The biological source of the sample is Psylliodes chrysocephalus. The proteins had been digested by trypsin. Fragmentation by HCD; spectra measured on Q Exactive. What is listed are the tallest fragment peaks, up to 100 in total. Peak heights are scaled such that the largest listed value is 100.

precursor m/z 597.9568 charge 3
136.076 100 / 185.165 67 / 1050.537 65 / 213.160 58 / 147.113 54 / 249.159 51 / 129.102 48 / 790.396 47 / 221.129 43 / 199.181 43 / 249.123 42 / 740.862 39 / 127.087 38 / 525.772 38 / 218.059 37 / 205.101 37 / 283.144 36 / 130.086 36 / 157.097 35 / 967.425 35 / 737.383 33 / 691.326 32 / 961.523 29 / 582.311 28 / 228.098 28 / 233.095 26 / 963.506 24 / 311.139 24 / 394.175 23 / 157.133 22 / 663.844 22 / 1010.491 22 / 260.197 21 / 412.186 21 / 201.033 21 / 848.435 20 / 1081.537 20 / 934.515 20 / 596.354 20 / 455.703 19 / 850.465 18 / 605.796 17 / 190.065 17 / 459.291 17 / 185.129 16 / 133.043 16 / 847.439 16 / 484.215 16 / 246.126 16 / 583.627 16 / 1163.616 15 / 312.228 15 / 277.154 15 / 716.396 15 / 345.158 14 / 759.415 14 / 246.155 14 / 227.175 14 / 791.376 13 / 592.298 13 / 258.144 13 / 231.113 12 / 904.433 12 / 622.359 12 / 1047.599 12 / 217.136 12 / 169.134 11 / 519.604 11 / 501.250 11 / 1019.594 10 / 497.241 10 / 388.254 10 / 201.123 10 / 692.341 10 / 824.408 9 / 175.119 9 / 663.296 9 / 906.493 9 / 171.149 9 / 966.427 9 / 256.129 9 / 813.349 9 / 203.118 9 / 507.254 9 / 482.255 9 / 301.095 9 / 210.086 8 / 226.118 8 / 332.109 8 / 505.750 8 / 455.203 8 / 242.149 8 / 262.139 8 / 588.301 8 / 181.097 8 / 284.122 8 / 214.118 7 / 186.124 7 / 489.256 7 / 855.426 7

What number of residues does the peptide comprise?
The peptide has 15 residues.

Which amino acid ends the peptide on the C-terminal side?
K, lysine.

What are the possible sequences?
GC(cam)TFYISGFYHAQLK 99%

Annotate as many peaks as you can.
y1-18 129.102, y1-17 130.086, immonium C(cam) 133.043, immonium Y 136.076, y1 147.113, a2 190.065, b2 218.059, int ISG 258.144, y2 260.197, b3-18 301.095, y3 388.254, int TFY-18 394.175, int TFY 412.186, y4 459.291, y8^2 482.255, y9^2 525.772, y10^2 582.311, y5 596.354, y11^2 663.844, y12^2 737.383, y6 759.415, y7 906.493, y8 963.506, y9 1050.537, y10 1163.616
Probably co-isolated: IAC(cam)LDFSLQK, 2+, precursor 597.82. Ions: b2 185.129, b3 345.158, y5 622.359, y7 850.465, y8 1010.491, y9 1081.537